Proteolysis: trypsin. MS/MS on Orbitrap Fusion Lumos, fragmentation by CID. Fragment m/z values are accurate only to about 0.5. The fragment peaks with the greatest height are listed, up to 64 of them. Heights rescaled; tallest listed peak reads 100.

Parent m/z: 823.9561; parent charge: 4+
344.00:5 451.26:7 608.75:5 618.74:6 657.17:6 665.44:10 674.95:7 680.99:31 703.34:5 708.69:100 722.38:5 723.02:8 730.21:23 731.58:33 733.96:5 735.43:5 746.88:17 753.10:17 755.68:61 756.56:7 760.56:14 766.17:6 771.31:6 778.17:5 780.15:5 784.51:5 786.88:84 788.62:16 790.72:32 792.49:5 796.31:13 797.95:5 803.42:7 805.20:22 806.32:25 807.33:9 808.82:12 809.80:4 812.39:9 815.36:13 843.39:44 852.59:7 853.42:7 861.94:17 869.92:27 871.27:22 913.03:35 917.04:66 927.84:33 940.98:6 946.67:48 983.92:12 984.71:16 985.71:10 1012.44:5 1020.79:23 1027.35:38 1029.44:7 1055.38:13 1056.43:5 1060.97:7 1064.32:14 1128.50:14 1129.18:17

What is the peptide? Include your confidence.
ITELTEENVK(tmtpro)FIIENTDLAVANSIRR 99%

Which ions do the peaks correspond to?
  815.36 y7
  665.44 y12^2
  730.21 y13^2
  786.88 y14^2
  843.39 y15^2
  755.68 y17^3
  788.62 y18^3
  946.67 y22^3
  983.92 y23^3
  1027.35 y24^3
  1029.44 b9
  731.58 b10^2
  805.20 b11^2
  861.94 b12^2
  1012.44 b9-NH3

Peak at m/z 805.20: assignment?
m/z 805.20, ion b11^2, the first 11 residues (ITELTEENVKF), charge 2+.

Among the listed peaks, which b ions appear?
b9, b10, b11 and b12.